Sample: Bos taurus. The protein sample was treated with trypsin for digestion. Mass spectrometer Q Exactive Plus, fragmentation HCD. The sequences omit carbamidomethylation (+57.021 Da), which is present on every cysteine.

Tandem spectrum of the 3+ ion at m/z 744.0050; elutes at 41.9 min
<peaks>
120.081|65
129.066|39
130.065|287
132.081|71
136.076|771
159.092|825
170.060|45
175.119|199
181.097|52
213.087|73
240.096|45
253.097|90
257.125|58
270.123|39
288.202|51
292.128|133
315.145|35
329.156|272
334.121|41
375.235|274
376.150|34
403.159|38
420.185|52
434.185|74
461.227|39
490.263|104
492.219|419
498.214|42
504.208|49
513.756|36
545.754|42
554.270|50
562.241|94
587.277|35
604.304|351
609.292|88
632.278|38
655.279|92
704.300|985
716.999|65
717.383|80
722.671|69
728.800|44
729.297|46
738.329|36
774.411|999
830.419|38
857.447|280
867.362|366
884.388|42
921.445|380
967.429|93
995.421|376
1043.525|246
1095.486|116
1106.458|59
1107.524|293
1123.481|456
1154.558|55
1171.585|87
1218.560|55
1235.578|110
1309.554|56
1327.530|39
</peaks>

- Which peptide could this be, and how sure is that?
  1. RGDYPDYQQWM[Oxidation]GLNDSIR | 99%

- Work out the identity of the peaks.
  y1 +R	175.119
y2 +I	288.202
y3 +S	375.235
y4 +D	490.263
y5 +N	604.304
y6 +L	717.383
y7 +G	774.411
y8 +M[Oxidation]	921.445
y8^2+	461.227
y9 +W	1107.524
y9^2+	554.270
y10 +Q	1235.578
b3 +RGD	329.156
b4 +Y	492.219
b6 +PD	704.300
b7 +Y	867.362
b7^2+	434.185
b8 +Q	995.421
b8^2+	498.214
b9 +Q	1123.481
b9^2+	562.241
b10 +W	1309.554
b10^2+	655.279
b11^2+ +M[Oxidation]	728.800
y5-NH3	587.277
y8-CH4SO	857.447
y9-CH4SO	1043.525
y9-NH3^2+	545.754
y10-CH4SO	1171.585
y10-NH3	1218.560
y10-H2O^2+	609.292
b9-NH3	1106.458
a8	967.429
a9	1095.486
p-CH4SO^3+	722.671
p-NH3^3+	738.329
internal PD	213.087
internal QQ	257.125
internal YQ	292.128
internal QW	315.145
internal WM[Oxidation]	334.121
internal DYP	376.150
internal YQQ	420.185
internal PDYQ	504.208
imm(Y)	136.076
imm(W)	159.092
b11^2+ 13C	729.297

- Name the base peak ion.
  At m/z 774.411: y7, corresponding to the last 7 residues (GLNDSIR), charge 1+.